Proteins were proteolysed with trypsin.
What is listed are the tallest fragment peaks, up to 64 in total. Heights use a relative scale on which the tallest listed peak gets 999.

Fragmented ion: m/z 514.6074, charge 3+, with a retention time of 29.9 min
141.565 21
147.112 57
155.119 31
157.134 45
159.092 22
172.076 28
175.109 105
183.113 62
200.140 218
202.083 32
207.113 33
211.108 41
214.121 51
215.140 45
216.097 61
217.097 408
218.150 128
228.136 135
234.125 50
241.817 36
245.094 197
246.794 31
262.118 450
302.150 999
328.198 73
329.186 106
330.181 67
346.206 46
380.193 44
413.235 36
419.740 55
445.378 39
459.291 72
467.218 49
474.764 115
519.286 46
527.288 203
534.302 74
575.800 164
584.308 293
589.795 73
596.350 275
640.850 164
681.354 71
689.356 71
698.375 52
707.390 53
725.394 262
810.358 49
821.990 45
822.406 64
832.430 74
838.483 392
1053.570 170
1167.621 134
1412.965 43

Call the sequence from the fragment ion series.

The precursor's neutral mass is 1540.800 Da, given m/z 514.6074 and charge 3+.

y series, read from the C-terminus, beginning at water plus a proton (19.018):
y1 147.112: +128.094 = K
y2 218.150: +71.038 = A
y3 346.206: +128.056 = Q
y4 459.291: +113.085 = L/I
y5 596.350: +137.059 = H
y6 725.394: +129.044 = E
y7 838.483: +113.089 = L/I
y9 1053.570: +215.087 = perhaps N + T, or Q + S (order unknown)
y10 1167.621: +114.051 = N
Between the last y ion and the whole peptide (MH+): 374.19 = a gap, not read here

From these steps alone: {374.19}N{215.087}LEHLQAK. Any L could be I.

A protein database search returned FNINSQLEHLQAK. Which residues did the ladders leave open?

374.19 = FNI (calculated 374.195)
215.087 = SQ (calculated 215.091)
Whole peptide: calculated 1540.800 Da, measured 1540.800.

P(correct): 99%
Labelled peaks:
m/z 147.112: y1
m/z 200.140: y2-H2O
m/z 202.083: internal-NS
m/z 216.097: internal-SQ
m/z 218.150: y2
m/z 234.125: a2
m/z 245.094: b2-NH3
m/z 262.118: b2
m/z 328.198: y3-H2O
m/z 346.206: y3
m/z 380.193: internal-LEH
m/z 419.740: y7++
m/z 459.291: y4
m/z 474.764: y8-H2O++
m/z 527.288: y9++
m/z 575.800: y10-NH3++
m/z 584.308: y10++
m/z 589.795: b10-H2O++
m/z 596.350: y5
m/z 640.850: y11++
m/z 707.390: y6-H2O
m/z 725.394: y6
m/z 838.483: y7
m/z 1053.570: y9
m/z 1167.621: y10